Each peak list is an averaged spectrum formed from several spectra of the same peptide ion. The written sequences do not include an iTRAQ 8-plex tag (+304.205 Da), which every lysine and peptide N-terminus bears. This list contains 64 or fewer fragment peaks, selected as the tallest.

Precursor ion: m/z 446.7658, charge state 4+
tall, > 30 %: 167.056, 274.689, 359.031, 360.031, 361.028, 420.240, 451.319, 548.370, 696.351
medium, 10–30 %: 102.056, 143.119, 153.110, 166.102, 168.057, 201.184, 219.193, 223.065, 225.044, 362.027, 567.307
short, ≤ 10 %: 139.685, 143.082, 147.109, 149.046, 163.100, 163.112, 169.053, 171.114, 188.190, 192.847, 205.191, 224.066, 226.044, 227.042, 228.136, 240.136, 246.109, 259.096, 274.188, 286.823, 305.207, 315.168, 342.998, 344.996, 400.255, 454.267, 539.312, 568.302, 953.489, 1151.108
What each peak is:
* 451.32 = y1
* 548.37 = y2
* 274.69 = y2^2
* 420.24 = b1
* 567.31 = b2
* 696.35 = b3
* 953.49 = b6
* 539.31 = a2
* 228.14 = internal-GIG
* 315.17 = internal-SGIG
* 102.06 = imm. E
* 305.21 = whole tag
* 568.30 = b2 M+1
Best candidate: DFELSGIGLPK [99%]
Mods: only the fixed ones | Chemical formula: C68[13C]14H134N18[15N]2O23 | Matched intensity: 34% | Bonds covered: 6 of 10 | Order not fixed by the main ion series: L4-G6, I7-L9

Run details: This sample is of Escherichia coli origin. Peptides were fragmented with HCD.